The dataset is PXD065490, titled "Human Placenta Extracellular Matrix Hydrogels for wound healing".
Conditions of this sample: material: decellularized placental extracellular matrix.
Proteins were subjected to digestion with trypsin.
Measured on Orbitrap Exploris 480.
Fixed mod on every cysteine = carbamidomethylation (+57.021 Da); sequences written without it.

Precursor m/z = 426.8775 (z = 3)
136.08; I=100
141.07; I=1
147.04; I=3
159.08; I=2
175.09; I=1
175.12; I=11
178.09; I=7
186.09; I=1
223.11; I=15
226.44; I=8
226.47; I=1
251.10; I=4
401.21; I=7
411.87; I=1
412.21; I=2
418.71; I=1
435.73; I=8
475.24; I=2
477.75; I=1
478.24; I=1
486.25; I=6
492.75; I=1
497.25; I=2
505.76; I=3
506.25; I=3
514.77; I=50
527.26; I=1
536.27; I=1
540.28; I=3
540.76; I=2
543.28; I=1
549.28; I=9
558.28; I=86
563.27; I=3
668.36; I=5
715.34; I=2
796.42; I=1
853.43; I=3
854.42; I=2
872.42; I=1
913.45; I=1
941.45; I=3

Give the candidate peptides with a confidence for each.
YSGTGQQRPER (confidence 0.99)

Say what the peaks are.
[(136.08, "immonium Y"), (141.07, "internal-GT-H2O"), (159.08, "internal-GT"), (175.12, "y1"), (186.09, "internal-GQ"), (223.11, "a2"), (251.10, "b2"), (401.21, "y3"), (435.73, "y7++"), (477.75, "y8-NH3++"), (486.25, "y8++"), (505.76, "y9-H2O++"), (506.25, "y9-NH3++"), (514.77, "y9++"), (549.28, "y10-H2O++"), (558.28, "y10++"), (853.43, "y7-NH3")]